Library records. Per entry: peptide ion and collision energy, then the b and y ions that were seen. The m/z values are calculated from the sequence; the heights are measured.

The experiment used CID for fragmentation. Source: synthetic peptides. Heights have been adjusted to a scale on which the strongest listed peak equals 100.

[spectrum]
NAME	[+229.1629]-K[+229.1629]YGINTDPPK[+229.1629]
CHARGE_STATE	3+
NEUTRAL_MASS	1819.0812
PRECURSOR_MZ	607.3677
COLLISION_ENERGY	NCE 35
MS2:
m=285.694 i=4 y3++
m=375.749 i=2 b2++
m=376.276 i=24 y1
m=404.260 i=4 b3++
m=460.802 i=5 b4++
m=473.328 i=8 y2
m=517.824 i=11 b5++
m=568.347 i=7 b6++
m=570.381 i=62 y3
m=587.428 i=2 b1
m=617.337 i=11 y9++
m=625.861 i=100 b7++
m=674.387 i=2 b8++
m=920.597 i=1 b4
m=1250.714 i=4 b7

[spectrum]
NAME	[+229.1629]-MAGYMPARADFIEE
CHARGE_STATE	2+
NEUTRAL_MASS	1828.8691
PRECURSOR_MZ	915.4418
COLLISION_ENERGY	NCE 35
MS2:
m=361.211 i=19 b1
m=432.248 i=15 b2
m=489.269 i=15 b3
m=554.286 i=9 b8++
m=589.779 i=6 y10++
m=652.333 i=40 b4
m=671.311 i=2 y11++
m=699.822 i=6 y12++
m=720.852 i=57 b11++
m=735.340 i=4 y13++
m=783.373 i=62 b5
m=841.915 i=100 b13++
m=879.421 i=11 y7
m=880.426 i=6 b6
m=950.458 i=4 y8
m=951.463 i=8 b7
m=1047.510 i=42 y9
m=1107.564 i=4 b8
m=1178.601 i=21 b9
m=1293.628 i=8 b10
m=1341.614 i=9 y11
m=1398.636 i=28 y12
m=1440.697 i=6 b11
m=1469.673 i=32 y13
m=1553.781 i=6 b12

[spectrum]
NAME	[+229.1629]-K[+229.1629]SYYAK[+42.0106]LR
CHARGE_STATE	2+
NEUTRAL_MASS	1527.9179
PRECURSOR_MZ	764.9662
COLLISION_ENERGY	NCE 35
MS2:
m=288.203 i=2 y2
m=458.309 i=2 y3
m=500.797 i=4 b4++
m=529.346 i=5 y4
m=536.316 i=9 b5++
m=587.428 i=20 b1
m=621.368 i=100 b6++
m=674.460 i=5 b2
m=677.910 i=48 b7++
m=692.409 i=7 y5
m=837.523 i=6 b3
m=855.472 i=7 y6
m=942.504 i=28 y7
m=1000.587 i=12 b4
m=1071.624 i=10 b5
m=1241.729 i=15 b6
m=1354.813 i=21 b7

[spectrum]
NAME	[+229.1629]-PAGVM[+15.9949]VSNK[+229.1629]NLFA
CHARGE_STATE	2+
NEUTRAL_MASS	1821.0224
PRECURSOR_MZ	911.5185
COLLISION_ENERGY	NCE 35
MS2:
m=398.260 i=12 b2
m=455.282 i=12 b3
m=554.350 i=25 b4
m=679.897 i=12 b9++
m=736.918 i=25 b10++
m=748.411 i=12 y12++
m=793.460 i=88 b11++
m=821.508 i=38 y5
m=866.995 i=100 b12++
m=1022.583 i=25 y7
m=1121.652 i=12 y8

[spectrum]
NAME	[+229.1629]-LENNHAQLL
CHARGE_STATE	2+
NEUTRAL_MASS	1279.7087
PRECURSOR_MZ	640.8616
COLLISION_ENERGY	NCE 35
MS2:
m=373.245 i=2 y3
m=405.217 i=4 y7++
m=419.224 i=8 b5++
m=454.743 i=17 b6++
m=472.297 i=1 b2
m=518.772 i=100 b7++
m=575.314 i=88 b8++
m=581.341 i=2 y5
m=700.383 i=4 b4
m=809.426 i=1 y7
m=837.442 i=8 b5
m=908.479 i=12 b6

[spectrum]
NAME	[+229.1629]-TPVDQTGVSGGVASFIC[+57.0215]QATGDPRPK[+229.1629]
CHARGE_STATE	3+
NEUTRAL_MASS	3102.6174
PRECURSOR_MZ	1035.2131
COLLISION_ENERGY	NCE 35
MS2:
m=331.218 i=3 b1
m=363.745 i=100 y4++
m=376.276 i=2 y1
m=473.328 i=14 y2
m=527.339 i=2 b3
m=642.366 i=17 b4
m=679.856 i=1 y10++
m=726.482 i=48 y4
m=736.398 i=2 y11++
m=770.425 i=2 b5
m=809.932 i=2 y12++
m=853.448 i=2 y13++
m=871.472 i=2 b6
m=888.967 i=3 y14++
m=898.531 i=2 y6
m=928.494 i=3 b7
m=967.012 i=1 y16++
m=995.523 i=1 y17++
m=999.578 i=8 y7
m=1070.616 i=2 y8
m=1088.573 i=1 y19++
m=1114.594 i=2 b9
m=1117.083 i=3 y20++
m=1167.607 i=2 y21++
m=1198.674 i=1 y9
m=1228.637 i=2 b11
m=1231.637 i=14 y22++
m=1289.150 i=2 y23++
m=1316.155 i=4 b24++
m=1327.706 i=3 b12
m=1358.705 i=4 y10
m=1387.211 i=11 y25++
m=1398.743 i=2 b13
m=1471.789 i=1 y11
m=1618.857 i=1 y12
m=1745.927 i=2 b16

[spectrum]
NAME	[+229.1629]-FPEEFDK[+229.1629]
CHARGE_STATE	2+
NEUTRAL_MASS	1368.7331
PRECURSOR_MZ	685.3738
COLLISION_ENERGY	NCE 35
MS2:
m=376.276 i=44 y1
m=377.239 i=45 b1
m=474.291 i=2 b2
m=491.303 i=5 y2
m=603.334 i=14 b3
m=638.371 i=14 y3
m=732.377 i=11 b4
m=767.414 i=12 y4
m=879.445 i=4 b5
m=896.456 i=3 y5
m=993.509 i=100 y6
m=994.472 i=71 b6

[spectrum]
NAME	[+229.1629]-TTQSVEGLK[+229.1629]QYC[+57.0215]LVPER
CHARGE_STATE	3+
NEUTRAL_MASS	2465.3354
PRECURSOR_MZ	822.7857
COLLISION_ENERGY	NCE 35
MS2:
m=304.162 i=5 y2
m=331.218 i=2 b1
m=401.214 i=33 y3
m=432.266 i=6 b2
m=500.283 i=5 y4
m=532.763 i=1 y8++
m=560.324 i=4 b3
m=613.367 i=5 y5
m=647.356 i=7 b4
m=701.919 i=20 b9++
m=711.392 i=14 y9++
m=746.425 i=9 b5
m=765.948 i=34 b10++
m=767.934 i=8 y10++
m=773.397 i=12 y6
m=796.445 i=66 y11++
m=847.480 i=14 b11++
m=860.966 i=14 y12++
m=875.467 i=26 b6
m=910.501 i=9 y13++
m=927.495 i=26 b12++
m=932.489 i=5 b7
m=936.461 i=12 y7
m=954.017 i=19 y14++
m=984.037 i=43 b13++
m=1018.046 i=9 y15++
m=1033.571 i=100 b14++
m=1045.573 i=11 b8
m=1064.519 i=11 y8
m=1068.570 i=21 y16++
m=1082.098 i=1 b15++
m=1146.619 i=47 b16++
m=1402.831 i=1 b9
m=1421.777 i=3 y9
m=1591.883 i=2 y11
m=1720.925 i=2 y12

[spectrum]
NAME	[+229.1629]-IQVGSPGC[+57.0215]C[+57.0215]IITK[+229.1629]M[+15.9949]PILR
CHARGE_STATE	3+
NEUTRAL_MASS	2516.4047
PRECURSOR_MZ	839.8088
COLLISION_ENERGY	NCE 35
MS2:
m=714.435 i=100 b5
m=825.459 i=100 y11++
m=974.523 i=50 y15++
m=1088.086 i=100 y17++
m=1172.154 i=50 b17++

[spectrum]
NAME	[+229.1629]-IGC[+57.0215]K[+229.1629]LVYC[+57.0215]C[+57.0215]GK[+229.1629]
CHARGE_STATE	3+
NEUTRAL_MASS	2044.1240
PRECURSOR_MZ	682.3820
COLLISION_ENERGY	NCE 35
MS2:
m=343.254 i=10 b1
m=376.276 i=5 y1
m=377.183 i=4 y4++
m=400.276 i=3 b2
m=433.297 i=17 y2
m=458.715 i=18 y5++
m=515.828 i=42 b5++
m=560.306 i=4 b3
m=565.362 i=100 b6++
m=593.328 i=28 y3
m=646.894 i=52 b7++
m=726.909 i=20 b8++
m=743.420 i=7 y8++
m=753.359 i=35 y4
m=806.924 i=10 b9++
m=823.435 i=8 y9++
m=835.435 i=4 b10++
m=851.946 i=80 y10++
m=916.422 i=64 y5
m=917.564 i=30 b4
m=1015.490 i=13 y6
m=1030.648 i=4 b5
m=1128.574 i=5 y7
m=1129.717 i=10 b6
m=1292.780 i=4 b7

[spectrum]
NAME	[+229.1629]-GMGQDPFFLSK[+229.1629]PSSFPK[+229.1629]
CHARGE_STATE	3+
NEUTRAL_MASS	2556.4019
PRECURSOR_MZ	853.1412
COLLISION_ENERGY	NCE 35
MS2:
m=376.276 i=4 y1
m=418.232 i=2 b2
m=473.328 i=20 y2
m=475.254 i=2 b3
m=603.312 i=5 b4
m=620.397 i=5 y3
m=624.889 i=6 y7++
m=668.405 i=8 y8++
m=707.429 i=4 y4
m=718.339 i=70 b5
m=724.948 i=8 y9++
m=794.461 i=3 y5
m=798.482 i=6 y10++
m=815.392 i=2 b6
m=833.955 i=36 b11++
m=872.016 i=1 y11++
m=882.481 i=1 b12++
m=891.514 i=38 y6
m=920.542 i=100 y12++
m=925.997 i=3 b13++
m=962.460 i=4 b7
m=969.513 i=6 b14++
m=978.056 i=5 y13++
m=1043.048 i=9 b15++
m=1070.596 i=4 y15++
m=1091.574 i=2 b16++
m=1109.529 i=4 b8
m=1136.116 i=2 y16++
m=1222.613 i=4 b9
m=1248.772 i=2 y7
m=1309.645 i=2 b10
m=1335.804 i=3 y8
m=1448.888 i=1 y9

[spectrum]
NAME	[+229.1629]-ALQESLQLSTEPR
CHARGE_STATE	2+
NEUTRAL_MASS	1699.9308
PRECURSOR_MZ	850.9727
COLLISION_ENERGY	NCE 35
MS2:
m=272.172 i=72 y2
m=301.207 i=37 b1
m=401.214 i=4 y3
m=414.291 i=42 b2
m=415.722 i=4 y7++
m=502.262 i=8 y4
m=542.350 i=48 b3
m=589.294 i=30 y5
m=644.331 i=2 y11++
m=671.393 i=71 b4
m=702.378 i=28 y6
m=758.425 i=41 b5
m=830.437 i=33 y7
m=871.509 i=30 b6
m=943.521 i=21 y8
m=999.567 i=73 b7
m=1030.553 i=80 y9
m=1112.651 i=50 b8
m=1159.595 i=51 y10
m=1199.683 i=23 b9
m=1287.654 i=52 y11
m=1300.731 i=7 b10
m=1400.738 i=55 y12
m=1429.774 i=100 b11
m=1526.826 i=9 b12

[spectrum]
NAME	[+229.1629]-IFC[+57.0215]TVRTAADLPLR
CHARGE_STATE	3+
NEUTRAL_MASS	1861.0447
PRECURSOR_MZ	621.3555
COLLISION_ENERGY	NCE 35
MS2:
m=343.254 i=2 b1
m=385.256 i=2 y3
m=490.323 i=2 b2
m=498.340 i=67 y4
m=503.789 i=4 b6++
m=556.333 i=1 y10++
m=589.831 i=2 b8++
m=606.857 i=8 y11++
m=682.863 i=100 b10++
m=739.405 i=9 b11++
m=751.401 i=3 b4
m=755.441 i=2 y7
m=760.406 i=5 y13++
m=787.932 i=5 b12++
m=844.474 i=13 b13++
m=850.469 i=2 b5
m=856.489 i=3 y8